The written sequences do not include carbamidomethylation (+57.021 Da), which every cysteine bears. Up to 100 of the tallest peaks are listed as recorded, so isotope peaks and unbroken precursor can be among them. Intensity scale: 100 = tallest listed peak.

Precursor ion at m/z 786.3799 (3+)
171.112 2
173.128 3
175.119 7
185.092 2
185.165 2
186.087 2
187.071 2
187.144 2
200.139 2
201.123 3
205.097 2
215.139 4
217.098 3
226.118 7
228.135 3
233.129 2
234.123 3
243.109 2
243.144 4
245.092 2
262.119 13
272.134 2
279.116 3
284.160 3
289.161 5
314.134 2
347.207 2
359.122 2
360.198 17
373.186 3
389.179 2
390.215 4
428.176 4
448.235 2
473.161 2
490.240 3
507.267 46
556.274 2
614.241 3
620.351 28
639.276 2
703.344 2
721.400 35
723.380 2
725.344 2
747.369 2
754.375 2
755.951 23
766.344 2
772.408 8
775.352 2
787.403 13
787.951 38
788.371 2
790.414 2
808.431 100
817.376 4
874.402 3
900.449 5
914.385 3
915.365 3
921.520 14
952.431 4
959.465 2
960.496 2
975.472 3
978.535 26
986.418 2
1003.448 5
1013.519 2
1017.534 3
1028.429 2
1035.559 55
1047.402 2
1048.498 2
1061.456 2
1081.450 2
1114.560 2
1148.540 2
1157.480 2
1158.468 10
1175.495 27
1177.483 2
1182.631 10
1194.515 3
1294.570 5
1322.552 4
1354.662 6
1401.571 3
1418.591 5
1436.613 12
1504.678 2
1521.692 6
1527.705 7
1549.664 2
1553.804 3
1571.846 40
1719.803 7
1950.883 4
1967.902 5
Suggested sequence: FNKPSENGEGDFGGLSTLFANR
How sure: 99%
Elemental formula: C103H153N29O35; Precursor error: +4.0 ppm; Explained intensity: 70%; Cleavages seen: 17 of 21; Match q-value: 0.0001; Species: Arabidopsis thaliana; Precursor neutral mass: 2356.118 Da
Peaks accounted for: 175.119 (y1 +R), 289.161 (y2 +N), 360.198 (y3 +A), 507.267 (y4 +F), 620.351 (y5 +L), 721.400 (y6 +T), 808.431 (y7 +S), 921.520 (y8 +L), 978.535 (y9 +G), 1035.559 (y10 +G), 1182.631 (y11 +F), 1354.662 (y13 +GD), 1967.902 (y19), 1048.498 (y20^2 +K), 262.119 (b2 +FN), 390.215 (b3 +K), 703.344 (b6 +PSE), 817.376 (b7 +N), 874.402 (b8 +G), 1003.448 (b9 +E), 1175.495 (b11 +GD), 1322.552 (b12 +F), 1436.613 (b14 +GG), 1549.664 (b15 +L), 775.352 (b15^2), 272.134 (y2-NH3), 490.240 (y4-NH3), 790.414 (y7-H2O), 1017.534 (y10-H2O), 1950.883 (y19-NH3), 975.472 (y19-H2O^2), 245.092 (b2-NH3), 373.186 (b3-NH3), 986.418 (b9-NH3), 1157.480 (b11-H2O), 1158.468 (b11-NH3), 1418.591 (b14-H2O), 766.344 (b15-H2O^2), 234.123 (a2), 1294.570 (a12), 1521.692 (a15), 171.112 (GL internal), 173.128 (LS-CO internal), 185.092 (PS internal), 186.087 (AN internal), 187.071 (GE internal), 187.144 (TL-CO internal), 201.123 (LS internal), 205.097 (FG internal), 215.139 (TL internal), 228.135 (GGL internal), 243.144 (NK internal), 314.134 (PSE internal), 359.122 (GEGD internal), 428.176 (PSEN internal), 614.241 (PSENGE internal)

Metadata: Source organism: Arabidopsis thaliana. Conditions of this sample: strain: Col-0; material: root; treatment: biotin 150 µM, 1 h; extract: streptavidin pull-down of biotinylated proteins. Digestion protease: trypsin. Which instrument? Q Exactive HF. Charge deconvolution was applied to those fragments whose charge was readable.